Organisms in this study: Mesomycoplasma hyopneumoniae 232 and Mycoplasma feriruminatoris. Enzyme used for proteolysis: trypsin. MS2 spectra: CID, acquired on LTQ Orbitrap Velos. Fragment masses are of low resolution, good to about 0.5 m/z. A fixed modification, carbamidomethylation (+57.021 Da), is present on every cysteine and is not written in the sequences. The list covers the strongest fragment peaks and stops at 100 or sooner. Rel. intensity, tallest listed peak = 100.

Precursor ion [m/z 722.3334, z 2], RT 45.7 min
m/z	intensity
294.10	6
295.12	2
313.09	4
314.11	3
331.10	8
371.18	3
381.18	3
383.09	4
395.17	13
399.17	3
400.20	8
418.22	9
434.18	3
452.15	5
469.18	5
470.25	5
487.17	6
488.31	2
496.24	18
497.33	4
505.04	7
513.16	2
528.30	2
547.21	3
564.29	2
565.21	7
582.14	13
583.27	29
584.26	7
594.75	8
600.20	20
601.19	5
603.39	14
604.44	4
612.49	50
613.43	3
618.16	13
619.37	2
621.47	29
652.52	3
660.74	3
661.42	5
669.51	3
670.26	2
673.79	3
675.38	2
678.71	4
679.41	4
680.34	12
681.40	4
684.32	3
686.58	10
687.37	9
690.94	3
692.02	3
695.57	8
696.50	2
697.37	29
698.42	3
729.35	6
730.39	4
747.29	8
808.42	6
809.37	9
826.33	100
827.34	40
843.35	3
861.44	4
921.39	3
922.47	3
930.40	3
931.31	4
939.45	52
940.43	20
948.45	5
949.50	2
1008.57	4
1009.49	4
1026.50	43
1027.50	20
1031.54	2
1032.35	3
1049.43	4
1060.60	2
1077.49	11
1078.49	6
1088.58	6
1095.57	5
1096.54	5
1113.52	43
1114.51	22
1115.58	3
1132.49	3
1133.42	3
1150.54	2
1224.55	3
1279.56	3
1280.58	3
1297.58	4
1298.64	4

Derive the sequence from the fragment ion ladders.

The precursor at m/z 722.3334 with charge 2+ has a neutral mass of 1442.652 Da.

We read the y series from the C-terminus, starting from water plus a proton (19.018):
y2 294.10: +275.08 = a mass that would fit C(+57.02) + D, or F + K/Q, or K/Q + M(+15.99)
y3 395.17: +101.07 = T
y4 496.24: +101.07 = T
y5 583.27: +87.03 = S
y6 697.37: +114.10 = N
y7 826.33: +128.96 = E
y8 939.45: +113.12 = L/I
y9 1026.50: +87.05 = S
y10 1113.52: +87.02 = S
Spacing between the final y ion and MH+: 330.14 = a gap, not read here

b series from the N-terminal end, starting value H+ (1.007):
b? 331.10: +330.09 = a gap, not read here
b? 418.22: +87.12 = S
b? 618.16: +199.94 = a mass that would fit A + E, or L/I + S, or T + V
b? 747.29: +129.13 = E
b? 861.44: +114.15 = N
b? 948.45: +87.01 = S
b? 1049.43: +100.98 = T
b? 1150.54: +101.11 = T
b? 1297.58: +147.04 = F
End of the b ladder to MH+ - H2O: 128.07 = K/Q

The steps fix <gap 330.09>SSLENSTTF(K/Q), where a mass stands for residues that they leave open. L is written for L/I.

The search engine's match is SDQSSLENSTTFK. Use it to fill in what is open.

330.09: SDQ, 330.118 by calculation
Its calculated mass is 1442.653 Da, and the precursor gives 1442.652.

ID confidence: secure, 99%
Fragment assignments:
- 294.10: y2
- 313.09: b3-18
- 331.10: b3
- 395.17: y3
- 400.20: b4-18
- 418.22: b4
- 487.17: b5-18
- 488.31: b5-18 M+1
- 496.24: y4
- 497.33: y4 M+1
- 583.27: y5
- 584.26: y5 M+1
- 600.20: b6-18
- 612.49: y11-18^2+
- 618.16: b6
- 621.47: y11^2+
- 680.34: y6-17
- 681.40: y6-17 M+1
- 697.37: y6
- 698.42: y6 M+1
- 729.35: b7-18
- 730.39: b7-18 M+1
- 747.29: b7
- 808.42: y7-18
- 809.37: y7-17
- 826.33: y7
- 827.34: y7 M+1
- 843.35: b8-18
- 861.44: b8
- 922.47: y8-17
- 930.40: b9-18
- 931.31: b9-17
- 939.45: y8
- 940.43: y8 M+1
- 948.45: b9
- 949.50: b9 M+1
- 1008.57: y9-18
- 1026.50: y9
- 1027.50: y9 M+1
- 1032.35: b10-17
- 1049.43: b10
- 1095.57: y10-18
- 1096.54: y10-17
- 1113.52: y10
- 1114.51: y10 M+1
- 1132.49: b11-18
- 1133.42: b11-17
- 1150.54: b11
- 1224.55: y11-17
- 1279.56: b12-18
- 1280.58: b12-17
- 1297.58: b12
- 1298.64: b12 M+1